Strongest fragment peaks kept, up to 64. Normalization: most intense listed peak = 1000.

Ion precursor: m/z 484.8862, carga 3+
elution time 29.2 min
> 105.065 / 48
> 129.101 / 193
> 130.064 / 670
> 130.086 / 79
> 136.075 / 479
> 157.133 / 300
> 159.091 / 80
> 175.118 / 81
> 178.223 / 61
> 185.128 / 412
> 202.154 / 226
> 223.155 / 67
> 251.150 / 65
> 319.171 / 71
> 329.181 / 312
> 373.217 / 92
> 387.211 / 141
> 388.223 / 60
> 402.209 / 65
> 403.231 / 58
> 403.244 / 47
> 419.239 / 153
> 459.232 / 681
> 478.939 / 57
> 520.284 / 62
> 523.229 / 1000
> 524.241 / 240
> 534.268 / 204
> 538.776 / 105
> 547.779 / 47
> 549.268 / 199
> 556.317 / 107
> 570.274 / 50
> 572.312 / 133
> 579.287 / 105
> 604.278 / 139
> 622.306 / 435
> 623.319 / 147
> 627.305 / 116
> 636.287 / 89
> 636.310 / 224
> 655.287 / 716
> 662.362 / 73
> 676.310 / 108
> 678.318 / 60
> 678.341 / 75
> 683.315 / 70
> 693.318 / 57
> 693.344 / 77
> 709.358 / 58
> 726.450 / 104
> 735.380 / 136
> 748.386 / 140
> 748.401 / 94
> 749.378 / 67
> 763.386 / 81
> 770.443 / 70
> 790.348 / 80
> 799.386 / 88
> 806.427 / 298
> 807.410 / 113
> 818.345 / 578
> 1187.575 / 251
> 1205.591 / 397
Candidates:
1. SC(+57.02)EGEDLKDFPR: probable
Theoretical neutral mass: 1451.6351 Da
Share of listed intensity explained: 12%
Bonds covered: 8 of 11
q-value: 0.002
Protein: RH45818p (SPARC, Q8SY75)
Residues: 170-181
Species: Drosophila melanogaster
Measured neutral mass: 1451.637 Da
Order not shown by the fragments: G4-D6, F10-P11
Identified fragments:
175.12,y1
419.24,y3
534.27,y4
662.36,y5
388.22,y6++
538.78,y9++
1205.59,y10
683.32,y11++
402.21,y3-NH3
1187.58,y10-H2O
Likely interfering peptide: HIDTGMYLGM(+15.99)SGR (3+, m/z 485.22): b2 251.15, y3 319.17, y5 523.23, y6 636.31, b6 655.29, b7 818.35

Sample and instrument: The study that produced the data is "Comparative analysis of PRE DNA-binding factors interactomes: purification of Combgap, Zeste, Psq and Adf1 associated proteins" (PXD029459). The sample was taken from Drosophila melanogaster. Sample details: strain: S2 cells; material: nuclear extract; extract: immunoprecipitation eluate. The digestion used trypsin. Instrument | Orbitrap Fusion Lumos.